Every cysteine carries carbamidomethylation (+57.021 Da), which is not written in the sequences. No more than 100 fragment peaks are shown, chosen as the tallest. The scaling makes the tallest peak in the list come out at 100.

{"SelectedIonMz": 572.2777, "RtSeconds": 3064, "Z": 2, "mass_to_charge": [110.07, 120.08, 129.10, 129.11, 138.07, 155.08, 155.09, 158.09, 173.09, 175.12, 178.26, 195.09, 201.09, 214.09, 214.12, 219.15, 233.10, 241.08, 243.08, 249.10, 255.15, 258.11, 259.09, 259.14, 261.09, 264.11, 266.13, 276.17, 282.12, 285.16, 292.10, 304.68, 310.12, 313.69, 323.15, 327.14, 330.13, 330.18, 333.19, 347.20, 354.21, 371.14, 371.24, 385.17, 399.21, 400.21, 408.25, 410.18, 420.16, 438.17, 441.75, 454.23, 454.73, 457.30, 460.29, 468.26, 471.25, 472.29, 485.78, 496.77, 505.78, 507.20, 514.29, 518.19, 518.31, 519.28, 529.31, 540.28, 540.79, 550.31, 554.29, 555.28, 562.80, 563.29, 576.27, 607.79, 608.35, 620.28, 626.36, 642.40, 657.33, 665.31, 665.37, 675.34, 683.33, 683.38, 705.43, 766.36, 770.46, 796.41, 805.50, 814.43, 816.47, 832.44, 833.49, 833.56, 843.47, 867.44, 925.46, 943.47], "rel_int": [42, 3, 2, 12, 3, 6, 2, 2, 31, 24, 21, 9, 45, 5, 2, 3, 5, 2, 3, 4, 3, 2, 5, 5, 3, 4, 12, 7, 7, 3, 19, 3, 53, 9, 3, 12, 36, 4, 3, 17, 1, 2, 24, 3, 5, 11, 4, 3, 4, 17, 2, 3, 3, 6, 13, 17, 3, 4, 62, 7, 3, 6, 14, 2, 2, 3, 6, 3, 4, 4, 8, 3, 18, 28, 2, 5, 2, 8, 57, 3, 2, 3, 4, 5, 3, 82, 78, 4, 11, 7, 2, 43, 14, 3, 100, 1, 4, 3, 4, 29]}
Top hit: AEEMGPGTPVR
Probability correct: 99%
Molecular formula: C47H78N14O17S | Error: +1.6 ppm | Cleavages seen: 8 of 10 | Protein: Apolipoprotein N-acyltransferase (lnt, B3PZB2) | Residues the ladder does not order: A1-E2, P9-V10
Marked peaks: 158.09: y1-NH3; 173.09: a2; 175.12: y1; 201.09: b2; 304.68: y6-H2O++; 313.69: y6++; 330.13: b3; 333.19: y7-H2O++; 354.21: y3-NH3; 371.24: y3; 399.21: y8-NH3++; 472.29: y4; 518.19: b5; 529.31: y5; 608.35: y6-H2O; 626.36: y6; 665.37: y7-H2O; 683.38: y7; 814.43: y8; 925.46: y9-H2O; 943.47: y9

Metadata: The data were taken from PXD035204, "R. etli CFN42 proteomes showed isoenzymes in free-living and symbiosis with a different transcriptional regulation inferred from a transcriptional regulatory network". organism=Rhizobium etli CFN 42. Recorded for this sample: strain: CFN42; material: free-living cells; setting: free-living culture; time: 6 h growth; medium: minimal medium with ammonium chloride and succinate. Protease: trypsin. For these measurements the instrument was LTQ and fragmentation was done by HCD.